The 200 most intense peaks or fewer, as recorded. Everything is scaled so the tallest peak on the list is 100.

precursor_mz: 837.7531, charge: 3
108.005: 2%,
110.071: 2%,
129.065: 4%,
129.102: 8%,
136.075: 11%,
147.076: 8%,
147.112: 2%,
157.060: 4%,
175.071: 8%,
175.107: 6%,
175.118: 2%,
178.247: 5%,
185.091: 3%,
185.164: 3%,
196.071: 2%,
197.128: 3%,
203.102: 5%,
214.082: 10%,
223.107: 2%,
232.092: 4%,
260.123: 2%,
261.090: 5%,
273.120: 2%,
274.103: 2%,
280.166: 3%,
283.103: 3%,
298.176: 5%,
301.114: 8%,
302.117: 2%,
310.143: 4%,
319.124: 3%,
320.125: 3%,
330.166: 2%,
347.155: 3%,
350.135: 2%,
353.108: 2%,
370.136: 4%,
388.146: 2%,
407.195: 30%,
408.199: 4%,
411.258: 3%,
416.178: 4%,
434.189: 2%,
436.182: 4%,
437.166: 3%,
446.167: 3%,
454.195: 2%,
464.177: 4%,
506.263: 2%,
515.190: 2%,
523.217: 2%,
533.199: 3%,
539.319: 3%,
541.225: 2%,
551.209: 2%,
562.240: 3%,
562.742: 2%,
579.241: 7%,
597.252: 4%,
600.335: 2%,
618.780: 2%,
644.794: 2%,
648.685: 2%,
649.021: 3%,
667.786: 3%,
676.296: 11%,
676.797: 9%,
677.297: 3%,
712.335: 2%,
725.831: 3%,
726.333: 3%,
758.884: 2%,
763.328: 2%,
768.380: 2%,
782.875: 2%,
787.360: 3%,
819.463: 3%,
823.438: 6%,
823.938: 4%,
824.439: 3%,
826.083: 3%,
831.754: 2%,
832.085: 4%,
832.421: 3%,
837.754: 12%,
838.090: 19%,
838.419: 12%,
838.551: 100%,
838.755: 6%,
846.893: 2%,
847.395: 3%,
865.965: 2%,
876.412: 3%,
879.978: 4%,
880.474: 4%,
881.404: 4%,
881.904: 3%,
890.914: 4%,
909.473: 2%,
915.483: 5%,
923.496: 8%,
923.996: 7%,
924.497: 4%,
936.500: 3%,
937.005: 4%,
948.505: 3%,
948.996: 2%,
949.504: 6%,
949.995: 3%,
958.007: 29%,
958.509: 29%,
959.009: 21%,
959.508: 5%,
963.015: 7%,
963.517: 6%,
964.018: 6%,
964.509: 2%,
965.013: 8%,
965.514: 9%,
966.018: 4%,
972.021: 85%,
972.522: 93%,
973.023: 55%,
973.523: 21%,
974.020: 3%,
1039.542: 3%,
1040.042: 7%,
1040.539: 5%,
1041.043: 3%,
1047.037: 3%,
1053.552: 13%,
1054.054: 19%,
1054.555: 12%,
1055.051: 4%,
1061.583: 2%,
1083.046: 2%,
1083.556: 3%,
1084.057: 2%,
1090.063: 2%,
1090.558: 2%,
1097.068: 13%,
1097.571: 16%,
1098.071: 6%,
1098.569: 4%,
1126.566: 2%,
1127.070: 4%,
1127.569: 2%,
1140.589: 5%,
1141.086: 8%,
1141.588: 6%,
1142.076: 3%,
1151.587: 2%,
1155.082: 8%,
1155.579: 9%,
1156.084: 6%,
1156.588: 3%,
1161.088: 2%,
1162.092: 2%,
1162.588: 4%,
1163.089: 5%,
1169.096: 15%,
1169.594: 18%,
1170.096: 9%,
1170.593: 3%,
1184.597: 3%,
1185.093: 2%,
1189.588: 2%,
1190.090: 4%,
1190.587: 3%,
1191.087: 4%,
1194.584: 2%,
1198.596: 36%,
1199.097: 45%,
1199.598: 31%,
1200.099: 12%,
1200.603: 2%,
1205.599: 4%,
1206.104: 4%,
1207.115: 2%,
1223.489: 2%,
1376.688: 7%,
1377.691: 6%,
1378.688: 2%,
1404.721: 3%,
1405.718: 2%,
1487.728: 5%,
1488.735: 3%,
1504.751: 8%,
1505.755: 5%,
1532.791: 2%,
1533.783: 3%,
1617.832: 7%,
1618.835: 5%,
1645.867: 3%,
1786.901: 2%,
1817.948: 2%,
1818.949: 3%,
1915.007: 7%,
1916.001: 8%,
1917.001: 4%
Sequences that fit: unidentified
Observed mass: 2510.237 Da

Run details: Sample source (organism): Prevotella intermedia ATCC 25611 = DSM 20706. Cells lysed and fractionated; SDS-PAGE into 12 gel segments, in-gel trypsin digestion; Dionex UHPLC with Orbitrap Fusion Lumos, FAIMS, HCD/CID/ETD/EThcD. Sample details: strain: ATCC 25611. The protease here was trypsin. The instrument in this experiment was Orbitrap Fusion Lumos; ions were fragmented by HCD.